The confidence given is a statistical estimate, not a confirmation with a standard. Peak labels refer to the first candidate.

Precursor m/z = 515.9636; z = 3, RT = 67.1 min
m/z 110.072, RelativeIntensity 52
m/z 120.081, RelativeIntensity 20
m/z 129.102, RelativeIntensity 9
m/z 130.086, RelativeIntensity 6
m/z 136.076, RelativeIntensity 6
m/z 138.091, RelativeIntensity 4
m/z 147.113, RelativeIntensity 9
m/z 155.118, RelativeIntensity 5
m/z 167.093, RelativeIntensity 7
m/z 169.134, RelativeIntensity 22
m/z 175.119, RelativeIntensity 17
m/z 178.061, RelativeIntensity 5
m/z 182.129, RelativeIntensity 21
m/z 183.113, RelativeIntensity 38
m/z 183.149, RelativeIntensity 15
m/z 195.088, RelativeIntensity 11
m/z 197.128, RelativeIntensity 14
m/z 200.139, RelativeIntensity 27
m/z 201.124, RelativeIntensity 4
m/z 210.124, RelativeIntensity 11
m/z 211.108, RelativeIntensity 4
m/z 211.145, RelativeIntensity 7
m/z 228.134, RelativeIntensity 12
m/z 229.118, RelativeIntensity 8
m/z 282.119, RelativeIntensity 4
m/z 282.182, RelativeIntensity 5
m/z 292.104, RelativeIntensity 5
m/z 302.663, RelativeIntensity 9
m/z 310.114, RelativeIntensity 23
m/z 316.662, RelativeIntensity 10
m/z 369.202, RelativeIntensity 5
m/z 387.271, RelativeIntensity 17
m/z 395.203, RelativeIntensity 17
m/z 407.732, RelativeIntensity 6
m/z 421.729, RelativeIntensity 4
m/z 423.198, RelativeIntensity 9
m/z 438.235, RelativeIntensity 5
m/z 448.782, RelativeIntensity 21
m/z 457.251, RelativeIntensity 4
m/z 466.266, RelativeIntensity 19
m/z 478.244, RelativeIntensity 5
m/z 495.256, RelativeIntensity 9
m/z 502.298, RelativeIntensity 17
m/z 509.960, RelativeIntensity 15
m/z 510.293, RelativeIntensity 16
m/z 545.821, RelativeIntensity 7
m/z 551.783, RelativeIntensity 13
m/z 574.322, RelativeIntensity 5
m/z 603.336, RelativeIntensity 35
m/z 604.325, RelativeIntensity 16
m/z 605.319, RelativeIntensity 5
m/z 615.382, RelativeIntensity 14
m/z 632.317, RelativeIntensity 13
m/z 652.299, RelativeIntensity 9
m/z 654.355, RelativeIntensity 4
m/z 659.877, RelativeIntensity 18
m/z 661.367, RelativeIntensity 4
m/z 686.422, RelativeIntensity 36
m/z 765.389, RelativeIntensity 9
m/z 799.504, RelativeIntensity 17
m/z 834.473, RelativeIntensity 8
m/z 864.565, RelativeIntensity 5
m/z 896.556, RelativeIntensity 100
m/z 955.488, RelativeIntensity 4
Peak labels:
imm H: 110.072
internal GH-28: 167.093
y1: 175.119
internal PL-28: 183.149
internal GH: 195.088
a2: 200.139
internal ID-28: 201.124
b2-18: 210.124
b2-17: 211.108
internal PL: 211.145
b2: 228.134
internal ID: 229.118
internal PLA: 282.182
internal DGH: 310.114
b6-18^2: 316.662
y3: 387.271
b8-18^2: 421.729
internal IDGH: 423.198
b4-18: 438.235
y8^2: 448.782
b9-18^2: 457.251
b5-18: 495.256
y4: 502.298
precursor-18^3: 509.960
internal PLALD: 510.293
y10^2: 545.821
y11^2: 603.336
y5: 615.382
b6-18: 632.317
y12^2: 659.877
y6: 686.422
y7: 799.504
y8: 896.556
Proposed sequence: QVIDGHPLALDLVR
Confidence: firm, 99%
Close rivals: none close
Theoretical neutral mass: 1544.8675 Da
Precursor error: +1.0 ppm
Matched intensity: 65%
Cleavages seen: 10 of 13
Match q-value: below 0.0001
Species: Paracoccus denitrificans
Measured neutral mass: 1544.869 Da

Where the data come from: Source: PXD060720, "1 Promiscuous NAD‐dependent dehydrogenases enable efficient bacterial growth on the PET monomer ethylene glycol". Source organism: Paracoccus denitrificans SD1. Recorded for this sample: material: cells. Proteolysis: trypsin. Measured on Orbitrap Exploris 480 (HCD).